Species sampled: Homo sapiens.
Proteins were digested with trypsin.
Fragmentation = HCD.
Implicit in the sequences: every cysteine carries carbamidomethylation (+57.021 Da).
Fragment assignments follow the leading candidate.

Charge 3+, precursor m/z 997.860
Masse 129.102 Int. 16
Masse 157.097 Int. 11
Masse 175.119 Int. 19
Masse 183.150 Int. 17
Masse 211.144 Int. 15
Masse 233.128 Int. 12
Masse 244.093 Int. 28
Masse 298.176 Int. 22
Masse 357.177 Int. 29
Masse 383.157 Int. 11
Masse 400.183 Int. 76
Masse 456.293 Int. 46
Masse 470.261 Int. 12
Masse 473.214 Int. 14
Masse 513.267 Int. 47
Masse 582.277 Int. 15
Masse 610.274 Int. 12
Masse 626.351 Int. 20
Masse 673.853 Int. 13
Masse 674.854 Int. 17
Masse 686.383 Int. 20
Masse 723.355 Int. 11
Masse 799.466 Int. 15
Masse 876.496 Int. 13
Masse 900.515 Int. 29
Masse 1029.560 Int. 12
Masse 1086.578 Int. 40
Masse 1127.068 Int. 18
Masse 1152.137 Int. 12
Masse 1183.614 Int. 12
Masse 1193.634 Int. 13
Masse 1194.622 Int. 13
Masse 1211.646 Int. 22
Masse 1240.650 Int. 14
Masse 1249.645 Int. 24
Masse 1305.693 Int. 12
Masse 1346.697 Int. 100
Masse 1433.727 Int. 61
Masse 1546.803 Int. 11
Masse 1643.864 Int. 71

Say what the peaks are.
175.119 (y1 +R); 456.293 (y4 +PLA); 686.383 (y6 +TE); 799.466 (y7 +L); 900.515 (y8 +T); 1029.560 (y9 +E); 1086.578 (y10 +G); 1249.645 (y11 +Y); 1346.697 (y12 +P); 673.853 (y12(2+)); 1433.727 (y13 +S); 1546.803 (y14 +L); 1643.864 (y15 +P); 1127.068 (y20(2+)); 1183.614 (y21(2+) +L); 157.097 (b1 +(carb)-L); 400.183 (b3 +QD); 513.267 (b4 +L); 626.351 (b5 +L); 876.496 (b7 +LH); 1211.646 (b10 +YTA); 674.854 (b11(2+) +H); 383.157 (b3-NH3); 1193.634 (b10-H2O); 1194.622 (b10-NH3); 129.102 (a1); 183.150 (int PL-CO); 211.144 (int PL); 244.093 (int QD); 298.176 (int PLS); 357.177 (int QDL); 470.261 (int QDLL); 473.214 (int HYTA)

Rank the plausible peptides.
(carb)-LQDLLLHYTAHPLSPYGETLTEPLAR
Assignment confidence: very strong
Lower-ranked matches: -